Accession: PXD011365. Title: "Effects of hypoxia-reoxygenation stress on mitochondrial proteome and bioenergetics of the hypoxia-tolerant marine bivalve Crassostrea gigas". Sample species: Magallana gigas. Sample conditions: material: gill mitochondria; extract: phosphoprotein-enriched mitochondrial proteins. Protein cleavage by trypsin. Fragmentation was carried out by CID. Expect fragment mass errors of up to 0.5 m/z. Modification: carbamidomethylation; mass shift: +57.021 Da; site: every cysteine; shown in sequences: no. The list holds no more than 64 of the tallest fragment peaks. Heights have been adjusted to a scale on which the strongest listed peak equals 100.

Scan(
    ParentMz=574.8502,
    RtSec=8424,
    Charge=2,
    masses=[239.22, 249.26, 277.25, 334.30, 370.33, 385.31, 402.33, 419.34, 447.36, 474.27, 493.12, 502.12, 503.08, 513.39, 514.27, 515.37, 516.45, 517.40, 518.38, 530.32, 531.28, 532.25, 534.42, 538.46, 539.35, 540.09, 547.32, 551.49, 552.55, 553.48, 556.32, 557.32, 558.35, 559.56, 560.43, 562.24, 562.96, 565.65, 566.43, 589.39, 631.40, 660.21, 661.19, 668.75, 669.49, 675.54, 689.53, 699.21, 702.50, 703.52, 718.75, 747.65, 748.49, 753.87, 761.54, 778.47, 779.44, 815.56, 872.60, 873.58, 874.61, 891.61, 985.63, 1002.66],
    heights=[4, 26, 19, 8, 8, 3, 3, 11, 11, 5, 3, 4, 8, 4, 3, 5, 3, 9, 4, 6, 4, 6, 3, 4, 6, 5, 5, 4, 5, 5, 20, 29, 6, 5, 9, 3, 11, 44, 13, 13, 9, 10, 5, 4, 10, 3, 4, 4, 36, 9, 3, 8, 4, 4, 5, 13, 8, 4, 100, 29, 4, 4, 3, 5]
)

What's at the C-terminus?
K = lysine.

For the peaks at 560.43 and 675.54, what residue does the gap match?
Gap 115.11: aspartate (D), residue mass 115.03.

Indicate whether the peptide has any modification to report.
None.

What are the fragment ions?
y8 at 872.60; parent-H2O²⁺ at 565.65; y6 at 702.50; y8 M+1 at 873.58; a2 at 249.26; b2 at 277.25; y5 at 589.39; b4 at 447.36; a4 at 419.34; y6 M+1 at 703.52; b5 at 560.43; b3 at 334.30; b9 at 1002.66; y7 at 815.56; b6 at 675.54

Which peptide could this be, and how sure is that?
YLGLLDTLIK (prob. 0.99)

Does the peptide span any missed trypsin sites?
The peptide contains none.

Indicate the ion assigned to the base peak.
m/z 872.60 is due to y8, that is, the last 8 residues (GLLDTLIK), charge 1+.

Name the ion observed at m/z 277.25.
m/z 277.25, ion b2, the first 2 residues (YL), charge 1+.